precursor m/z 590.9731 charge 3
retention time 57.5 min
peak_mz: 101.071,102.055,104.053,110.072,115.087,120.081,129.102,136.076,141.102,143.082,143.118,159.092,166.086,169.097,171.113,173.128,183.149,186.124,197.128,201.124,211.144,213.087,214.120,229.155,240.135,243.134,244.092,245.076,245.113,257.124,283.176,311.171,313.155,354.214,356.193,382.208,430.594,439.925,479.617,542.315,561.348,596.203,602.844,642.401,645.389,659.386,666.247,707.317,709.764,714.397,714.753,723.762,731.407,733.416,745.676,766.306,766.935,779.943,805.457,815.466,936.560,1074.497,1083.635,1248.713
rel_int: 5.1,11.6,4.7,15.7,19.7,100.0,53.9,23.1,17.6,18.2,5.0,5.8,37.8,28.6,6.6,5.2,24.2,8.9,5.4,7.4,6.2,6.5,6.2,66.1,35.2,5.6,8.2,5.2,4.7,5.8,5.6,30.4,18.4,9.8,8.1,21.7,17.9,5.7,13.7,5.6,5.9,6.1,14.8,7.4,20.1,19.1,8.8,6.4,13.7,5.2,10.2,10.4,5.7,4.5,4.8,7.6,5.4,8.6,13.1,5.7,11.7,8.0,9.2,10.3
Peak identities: 229.155 y(2), 186.124 b(2), 1074.497 b(10), 211.144 y(2)-H2O, 169.097 b(2)-NH3, 101.071 immonium Q, 102.055 immonium E, 104.053 immonium M
First choice: GKMQGSLEDQIVAANPL
Assignment confidence: tentative

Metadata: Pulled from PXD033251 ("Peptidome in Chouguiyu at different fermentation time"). The sample analysed here came from Siniperca chuatsi. Sample conditions: material: fermented fish (Chouguiyu); treatment: spontaneous fermentation; time: 8 days fermentation; extract: peptide extract (0.01 M HCl, ethanol deproteinised). These are peptides measured without any protease digest. Note that the data were acquired on Q Exactive HF with HCD fragmentation.